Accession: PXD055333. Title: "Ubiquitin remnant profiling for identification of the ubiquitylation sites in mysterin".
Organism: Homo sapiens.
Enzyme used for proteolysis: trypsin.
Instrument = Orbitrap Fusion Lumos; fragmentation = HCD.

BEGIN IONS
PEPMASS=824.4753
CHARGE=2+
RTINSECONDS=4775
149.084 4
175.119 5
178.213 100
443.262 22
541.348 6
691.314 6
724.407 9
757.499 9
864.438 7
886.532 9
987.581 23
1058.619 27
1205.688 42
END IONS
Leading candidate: SLK[+114.0429]FATEAAITILR (99%)
Chemical formula: C74H126N20O22
Calculated monoisotopic mass: 1646.9356 Da
Intensity explained: 54%
Backbone bonds with an ion: 7 of 13
Stretches of unproven order: S1-L2, A8-L13
Marked peaks:
175.119	y_1+
443.262	b_3+
724.407	y_12++
757.499	y_7+
886.532	y_8+
987.581	y_9+
1058.619	y_10+
1205.688	y_11+